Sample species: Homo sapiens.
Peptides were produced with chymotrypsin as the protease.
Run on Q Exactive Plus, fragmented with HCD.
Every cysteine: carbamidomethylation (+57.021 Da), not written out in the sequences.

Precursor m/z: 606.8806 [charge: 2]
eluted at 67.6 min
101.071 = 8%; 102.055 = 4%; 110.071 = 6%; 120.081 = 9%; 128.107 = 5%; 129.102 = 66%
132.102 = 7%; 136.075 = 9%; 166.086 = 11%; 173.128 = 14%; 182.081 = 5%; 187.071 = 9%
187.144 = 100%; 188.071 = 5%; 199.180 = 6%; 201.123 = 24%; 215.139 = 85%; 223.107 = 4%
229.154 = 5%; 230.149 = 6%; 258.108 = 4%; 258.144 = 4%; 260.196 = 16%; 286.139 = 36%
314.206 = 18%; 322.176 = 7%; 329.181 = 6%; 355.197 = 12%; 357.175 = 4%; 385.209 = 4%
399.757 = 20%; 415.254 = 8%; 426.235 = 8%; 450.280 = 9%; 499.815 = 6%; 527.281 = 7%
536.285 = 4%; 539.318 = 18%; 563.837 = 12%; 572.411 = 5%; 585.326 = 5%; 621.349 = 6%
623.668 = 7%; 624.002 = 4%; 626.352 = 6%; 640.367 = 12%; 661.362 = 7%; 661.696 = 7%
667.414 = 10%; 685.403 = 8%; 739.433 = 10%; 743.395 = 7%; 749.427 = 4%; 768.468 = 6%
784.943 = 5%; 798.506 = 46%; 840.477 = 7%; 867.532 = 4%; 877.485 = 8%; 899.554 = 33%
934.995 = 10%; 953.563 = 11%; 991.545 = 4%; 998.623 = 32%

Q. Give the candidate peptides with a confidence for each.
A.
1. TLVTPEKAIKL (99%)

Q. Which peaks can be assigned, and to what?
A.
| m/z | ion |
|---|---|
| 187.144 | a2 |
| 215.139 | b2 |
| 798.506 | y7 |
| 899.554 | y8 |
| 998.623 | y9 |
| 201.123 | int(VT) |
| 399.757 | y7^2+ |
| 539.318 | int(PEKAI) |
| 314.206 | b3 |
| 260.196 | y2 |
| 173.128 | int(VT-CO) |
| 355.197 | int(PEK) |
| 953.563 | b9 |
| 667.414 | int(PEKAIK) |
| 450.280 | y8^2+ |
| 426.235 | int(PEKA) |
| 415.254 | b4 |
| 840.477 | b8 |
| 132.102 | y1 |
| 499.815 | y9^2+ |
| 230.149 | int(EK-CO) |
| 329.181 | int(EKA) |
| 572.411 | y5 |
| 258.144 | int(EK) |
| 102.055 | immonium E |